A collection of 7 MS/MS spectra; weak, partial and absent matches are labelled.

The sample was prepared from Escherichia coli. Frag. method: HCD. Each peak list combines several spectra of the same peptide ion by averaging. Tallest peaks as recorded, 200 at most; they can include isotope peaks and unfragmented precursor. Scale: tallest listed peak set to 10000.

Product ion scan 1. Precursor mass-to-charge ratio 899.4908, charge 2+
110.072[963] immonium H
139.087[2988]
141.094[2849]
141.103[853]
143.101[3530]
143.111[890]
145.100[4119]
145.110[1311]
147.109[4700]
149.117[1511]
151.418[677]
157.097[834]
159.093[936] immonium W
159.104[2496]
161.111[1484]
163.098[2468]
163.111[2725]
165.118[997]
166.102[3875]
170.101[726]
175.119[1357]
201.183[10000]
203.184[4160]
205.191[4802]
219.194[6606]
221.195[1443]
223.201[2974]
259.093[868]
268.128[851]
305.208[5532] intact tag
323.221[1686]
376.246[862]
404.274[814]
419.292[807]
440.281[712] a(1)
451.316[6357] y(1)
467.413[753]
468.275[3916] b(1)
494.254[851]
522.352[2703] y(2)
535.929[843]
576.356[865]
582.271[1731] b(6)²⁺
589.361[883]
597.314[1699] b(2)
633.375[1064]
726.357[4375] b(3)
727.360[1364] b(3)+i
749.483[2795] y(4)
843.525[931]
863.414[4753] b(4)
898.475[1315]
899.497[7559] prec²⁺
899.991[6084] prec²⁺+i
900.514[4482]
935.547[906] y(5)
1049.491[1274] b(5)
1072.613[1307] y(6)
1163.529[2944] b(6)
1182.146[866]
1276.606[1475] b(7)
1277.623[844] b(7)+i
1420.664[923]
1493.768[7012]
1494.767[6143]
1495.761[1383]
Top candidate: (itraq8)-YEEHWNLAK(itraq8)
Confidence: 99%
Other possibilities: none
Intensity explained: 37%; Cleavages seen: 8 of 8

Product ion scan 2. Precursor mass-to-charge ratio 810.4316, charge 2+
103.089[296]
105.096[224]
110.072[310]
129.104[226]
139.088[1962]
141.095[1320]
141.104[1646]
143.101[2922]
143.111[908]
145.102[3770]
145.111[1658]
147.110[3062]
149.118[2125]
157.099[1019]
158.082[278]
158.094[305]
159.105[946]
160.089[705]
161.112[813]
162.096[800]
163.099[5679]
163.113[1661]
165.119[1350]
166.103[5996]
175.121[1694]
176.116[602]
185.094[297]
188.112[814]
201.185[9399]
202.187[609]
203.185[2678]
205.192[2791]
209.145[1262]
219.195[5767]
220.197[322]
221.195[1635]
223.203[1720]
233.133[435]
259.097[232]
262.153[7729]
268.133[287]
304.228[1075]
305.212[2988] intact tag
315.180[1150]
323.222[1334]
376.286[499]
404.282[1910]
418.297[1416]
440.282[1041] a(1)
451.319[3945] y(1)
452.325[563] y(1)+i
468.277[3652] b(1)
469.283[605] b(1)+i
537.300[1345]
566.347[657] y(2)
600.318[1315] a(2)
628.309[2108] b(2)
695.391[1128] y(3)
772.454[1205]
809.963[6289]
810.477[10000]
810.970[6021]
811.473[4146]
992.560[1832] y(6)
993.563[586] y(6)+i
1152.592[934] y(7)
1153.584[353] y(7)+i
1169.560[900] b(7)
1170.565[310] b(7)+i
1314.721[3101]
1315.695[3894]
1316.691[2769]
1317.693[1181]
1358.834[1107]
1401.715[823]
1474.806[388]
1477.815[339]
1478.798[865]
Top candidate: (itraq8)-YC(cam)PSIEDK(itraq8)
Confidence: 90%
Other possibilities: none
Intensity explained: 15%; Cleavages seen: 5 of 7

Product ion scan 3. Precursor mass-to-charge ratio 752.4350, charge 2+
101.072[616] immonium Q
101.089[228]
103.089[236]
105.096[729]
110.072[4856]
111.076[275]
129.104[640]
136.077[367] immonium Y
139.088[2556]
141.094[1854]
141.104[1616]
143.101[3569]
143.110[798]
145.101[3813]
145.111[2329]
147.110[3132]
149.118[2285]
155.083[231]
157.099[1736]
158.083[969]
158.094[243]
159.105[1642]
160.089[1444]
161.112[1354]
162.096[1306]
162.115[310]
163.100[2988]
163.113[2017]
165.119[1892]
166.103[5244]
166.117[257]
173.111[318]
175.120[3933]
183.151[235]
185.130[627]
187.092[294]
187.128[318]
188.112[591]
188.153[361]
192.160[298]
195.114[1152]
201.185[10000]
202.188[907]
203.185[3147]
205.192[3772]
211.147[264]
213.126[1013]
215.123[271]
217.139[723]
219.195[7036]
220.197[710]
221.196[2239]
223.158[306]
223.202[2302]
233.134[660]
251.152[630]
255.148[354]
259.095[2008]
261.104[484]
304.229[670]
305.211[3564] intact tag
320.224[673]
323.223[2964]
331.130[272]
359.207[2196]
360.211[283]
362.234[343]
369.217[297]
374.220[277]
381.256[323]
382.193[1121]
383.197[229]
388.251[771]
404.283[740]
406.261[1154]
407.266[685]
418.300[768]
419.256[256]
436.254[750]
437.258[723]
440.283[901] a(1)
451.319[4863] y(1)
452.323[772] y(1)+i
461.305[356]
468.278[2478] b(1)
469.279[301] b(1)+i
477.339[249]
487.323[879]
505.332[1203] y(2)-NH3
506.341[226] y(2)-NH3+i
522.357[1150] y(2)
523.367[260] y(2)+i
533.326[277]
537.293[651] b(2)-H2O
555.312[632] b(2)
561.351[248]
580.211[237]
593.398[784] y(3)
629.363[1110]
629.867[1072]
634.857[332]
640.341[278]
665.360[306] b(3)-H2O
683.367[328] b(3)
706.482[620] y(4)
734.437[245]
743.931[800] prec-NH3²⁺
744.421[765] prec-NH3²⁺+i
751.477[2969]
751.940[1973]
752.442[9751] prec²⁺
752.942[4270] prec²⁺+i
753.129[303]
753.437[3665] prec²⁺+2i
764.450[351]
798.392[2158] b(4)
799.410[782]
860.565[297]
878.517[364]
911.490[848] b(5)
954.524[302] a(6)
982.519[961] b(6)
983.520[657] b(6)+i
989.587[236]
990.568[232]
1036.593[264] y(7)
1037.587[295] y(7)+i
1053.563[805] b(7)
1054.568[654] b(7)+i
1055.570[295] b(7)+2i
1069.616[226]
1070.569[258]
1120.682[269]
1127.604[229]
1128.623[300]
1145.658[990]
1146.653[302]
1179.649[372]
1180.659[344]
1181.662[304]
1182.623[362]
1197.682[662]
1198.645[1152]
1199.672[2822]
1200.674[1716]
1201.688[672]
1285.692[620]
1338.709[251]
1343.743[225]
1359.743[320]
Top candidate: (itraq8)-YSQDLAAK(itraq8)
Confidence: 90%
Other possibilities: none
Intensity explained: 25%; Cleavages seen: 7 of 7

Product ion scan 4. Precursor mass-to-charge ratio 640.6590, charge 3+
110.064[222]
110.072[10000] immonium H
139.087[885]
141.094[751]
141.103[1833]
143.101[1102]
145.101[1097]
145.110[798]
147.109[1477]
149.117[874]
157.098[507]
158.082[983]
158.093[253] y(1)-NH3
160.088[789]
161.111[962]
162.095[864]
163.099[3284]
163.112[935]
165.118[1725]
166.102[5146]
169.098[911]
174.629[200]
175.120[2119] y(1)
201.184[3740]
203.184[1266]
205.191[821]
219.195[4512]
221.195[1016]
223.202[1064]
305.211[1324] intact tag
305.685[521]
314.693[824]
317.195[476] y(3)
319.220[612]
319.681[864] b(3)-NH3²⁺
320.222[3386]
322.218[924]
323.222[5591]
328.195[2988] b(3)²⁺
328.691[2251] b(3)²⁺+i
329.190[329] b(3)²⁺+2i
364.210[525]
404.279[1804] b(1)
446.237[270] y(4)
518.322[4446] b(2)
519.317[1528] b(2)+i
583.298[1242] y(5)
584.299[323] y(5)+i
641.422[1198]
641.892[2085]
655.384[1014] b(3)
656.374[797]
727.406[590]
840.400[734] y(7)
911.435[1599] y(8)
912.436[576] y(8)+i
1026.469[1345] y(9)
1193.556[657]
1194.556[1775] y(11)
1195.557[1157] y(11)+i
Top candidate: (itraq8)-VNHAPAN(deam)AQEHEAAR
Confidence: 50%
Other possibilities: (itraq8)-VN(deam)HAPANAQEHEAAR (prob. 50%)
Same sequence; the site is what is uncertain.

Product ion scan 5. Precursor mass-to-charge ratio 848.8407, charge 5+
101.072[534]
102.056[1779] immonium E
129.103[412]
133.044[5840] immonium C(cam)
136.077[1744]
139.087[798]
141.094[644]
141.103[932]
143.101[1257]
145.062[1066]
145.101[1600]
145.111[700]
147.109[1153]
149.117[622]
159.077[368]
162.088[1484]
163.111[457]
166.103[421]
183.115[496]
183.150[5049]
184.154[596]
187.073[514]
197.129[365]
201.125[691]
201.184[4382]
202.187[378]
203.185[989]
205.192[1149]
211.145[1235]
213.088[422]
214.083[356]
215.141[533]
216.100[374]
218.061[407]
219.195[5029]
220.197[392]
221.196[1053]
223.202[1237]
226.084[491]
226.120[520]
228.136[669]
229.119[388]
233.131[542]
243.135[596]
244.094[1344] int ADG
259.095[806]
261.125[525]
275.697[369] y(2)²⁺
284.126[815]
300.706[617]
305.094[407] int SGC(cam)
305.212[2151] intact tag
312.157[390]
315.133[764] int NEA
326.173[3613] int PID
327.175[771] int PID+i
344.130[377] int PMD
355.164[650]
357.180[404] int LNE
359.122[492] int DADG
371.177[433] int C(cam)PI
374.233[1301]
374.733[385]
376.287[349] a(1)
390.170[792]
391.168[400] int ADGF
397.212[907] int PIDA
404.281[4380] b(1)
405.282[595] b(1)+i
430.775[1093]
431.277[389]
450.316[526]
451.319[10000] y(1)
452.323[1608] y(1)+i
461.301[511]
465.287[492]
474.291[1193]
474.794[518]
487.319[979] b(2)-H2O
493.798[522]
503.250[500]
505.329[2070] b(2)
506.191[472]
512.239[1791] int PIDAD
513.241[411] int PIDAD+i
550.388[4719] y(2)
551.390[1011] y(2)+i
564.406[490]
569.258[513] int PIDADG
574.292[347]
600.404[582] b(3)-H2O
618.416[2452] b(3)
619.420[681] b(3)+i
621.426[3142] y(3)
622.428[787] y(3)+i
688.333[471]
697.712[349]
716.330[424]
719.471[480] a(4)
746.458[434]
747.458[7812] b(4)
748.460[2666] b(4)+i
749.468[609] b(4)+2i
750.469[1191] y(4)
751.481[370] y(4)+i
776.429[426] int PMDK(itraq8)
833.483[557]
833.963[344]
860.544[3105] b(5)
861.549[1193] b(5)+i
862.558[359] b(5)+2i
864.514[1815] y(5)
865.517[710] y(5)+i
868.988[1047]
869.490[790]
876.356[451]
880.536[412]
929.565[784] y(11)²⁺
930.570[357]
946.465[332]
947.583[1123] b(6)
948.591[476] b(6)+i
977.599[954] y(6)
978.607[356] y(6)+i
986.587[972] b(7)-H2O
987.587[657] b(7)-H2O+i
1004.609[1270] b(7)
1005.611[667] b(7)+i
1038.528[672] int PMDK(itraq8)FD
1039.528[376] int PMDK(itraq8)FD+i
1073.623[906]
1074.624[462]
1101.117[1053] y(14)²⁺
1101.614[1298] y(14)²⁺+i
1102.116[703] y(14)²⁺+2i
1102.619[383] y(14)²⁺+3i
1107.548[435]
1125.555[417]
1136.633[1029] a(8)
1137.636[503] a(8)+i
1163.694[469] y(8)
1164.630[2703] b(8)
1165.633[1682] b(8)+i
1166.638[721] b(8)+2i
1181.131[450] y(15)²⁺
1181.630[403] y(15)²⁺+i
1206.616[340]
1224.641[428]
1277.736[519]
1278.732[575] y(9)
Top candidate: (itraq8)-VTLELSGC(cam)PIDADGFC(cam)PMDK(itraq8)FDSVLNEAVK(itraq8)
Confidence: 99%
Other possibilities: none
Intensity explained: 60%; Cleavages seen: 19 of 29

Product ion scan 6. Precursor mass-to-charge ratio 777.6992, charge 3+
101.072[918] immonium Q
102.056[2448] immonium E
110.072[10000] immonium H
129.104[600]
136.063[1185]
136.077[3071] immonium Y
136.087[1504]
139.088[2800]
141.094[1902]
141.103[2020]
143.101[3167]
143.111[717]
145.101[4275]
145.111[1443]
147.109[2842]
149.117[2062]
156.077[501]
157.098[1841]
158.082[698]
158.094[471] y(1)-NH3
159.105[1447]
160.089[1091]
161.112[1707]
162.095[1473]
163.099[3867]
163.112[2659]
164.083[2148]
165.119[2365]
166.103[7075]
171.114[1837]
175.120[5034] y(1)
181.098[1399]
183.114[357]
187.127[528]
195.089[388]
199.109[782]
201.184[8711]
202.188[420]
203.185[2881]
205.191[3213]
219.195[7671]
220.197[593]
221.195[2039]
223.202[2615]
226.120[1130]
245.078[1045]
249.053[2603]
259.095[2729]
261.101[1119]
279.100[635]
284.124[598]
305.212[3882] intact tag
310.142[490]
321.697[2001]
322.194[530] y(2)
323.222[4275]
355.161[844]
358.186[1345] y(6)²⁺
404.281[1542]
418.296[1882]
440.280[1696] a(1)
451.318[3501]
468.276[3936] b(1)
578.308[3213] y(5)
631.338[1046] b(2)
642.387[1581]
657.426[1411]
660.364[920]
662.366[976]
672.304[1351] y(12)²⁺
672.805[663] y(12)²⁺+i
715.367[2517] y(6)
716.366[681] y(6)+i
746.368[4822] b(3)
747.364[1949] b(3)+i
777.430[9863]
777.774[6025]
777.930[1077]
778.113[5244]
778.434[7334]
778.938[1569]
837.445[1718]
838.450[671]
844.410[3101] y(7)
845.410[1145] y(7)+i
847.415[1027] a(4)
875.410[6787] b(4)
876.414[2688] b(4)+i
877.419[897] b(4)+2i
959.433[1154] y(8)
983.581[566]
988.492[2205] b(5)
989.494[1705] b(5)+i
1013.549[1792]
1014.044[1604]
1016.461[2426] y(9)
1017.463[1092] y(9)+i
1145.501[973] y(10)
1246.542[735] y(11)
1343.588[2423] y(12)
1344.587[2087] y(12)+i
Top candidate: (itraq8)-YYDELPTEGN(deam)EHGQAFR
Confidence: 99%
Other possibilities: none
Intensity explained: 35%; Cleavages seen: 14 of 16

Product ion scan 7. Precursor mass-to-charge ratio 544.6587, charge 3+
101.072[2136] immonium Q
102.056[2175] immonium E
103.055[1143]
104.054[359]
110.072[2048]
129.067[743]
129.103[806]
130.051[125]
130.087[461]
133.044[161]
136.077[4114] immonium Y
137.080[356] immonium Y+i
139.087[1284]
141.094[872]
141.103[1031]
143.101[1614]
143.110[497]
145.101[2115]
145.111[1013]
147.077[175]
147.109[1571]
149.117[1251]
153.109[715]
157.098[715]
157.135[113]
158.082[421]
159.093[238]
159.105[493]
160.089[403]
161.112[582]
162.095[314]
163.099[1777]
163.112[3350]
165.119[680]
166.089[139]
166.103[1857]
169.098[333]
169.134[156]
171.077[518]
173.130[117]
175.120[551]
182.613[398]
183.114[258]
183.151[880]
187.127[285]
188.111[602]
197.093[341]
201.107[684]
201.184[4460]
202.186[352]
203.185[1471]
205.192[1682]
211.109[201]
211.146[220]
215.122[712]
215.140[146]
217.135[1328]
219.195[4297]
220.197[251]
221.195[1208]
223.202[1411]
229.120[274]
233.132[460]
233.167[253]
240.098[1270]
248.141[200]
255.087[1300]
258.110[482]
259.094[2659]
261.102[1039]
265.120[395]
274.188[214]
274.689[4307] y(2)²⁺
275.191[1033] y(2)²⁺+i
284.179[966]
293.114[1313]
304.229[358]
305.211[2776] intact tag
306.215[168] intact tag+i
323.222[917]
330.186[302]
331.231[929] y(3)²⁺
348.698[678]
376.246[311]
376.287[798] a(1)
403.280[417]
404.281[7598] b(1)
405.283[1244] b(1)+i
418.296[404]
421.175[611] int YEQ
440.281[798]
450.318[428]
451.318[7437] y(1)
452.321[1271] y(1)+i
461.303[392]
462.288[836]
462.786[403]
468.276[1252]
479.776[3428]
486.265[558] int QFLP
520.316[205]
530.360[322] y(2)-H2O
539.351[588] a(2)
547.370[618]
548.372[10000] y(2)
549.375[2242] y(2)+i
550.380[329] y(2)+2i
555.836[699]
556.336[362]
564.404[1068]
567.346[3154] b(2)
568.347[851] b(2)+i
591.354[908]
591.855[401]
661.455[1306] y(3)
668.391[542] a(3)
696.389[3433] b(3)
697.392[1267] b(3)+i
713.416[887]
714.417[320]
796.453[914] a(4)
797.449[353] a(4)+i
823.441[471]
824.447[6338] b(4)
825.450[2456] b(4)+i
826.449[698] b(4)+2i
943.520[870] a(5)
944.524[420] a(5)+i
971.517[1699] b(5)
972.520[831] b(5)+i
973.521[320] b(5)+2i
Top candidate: (itraq8)-VYEQFLPK(itraq8)
Confidence: 99%
Other possibilities: none
Intensity explained: 49%; Cleavages seen: 7 of 7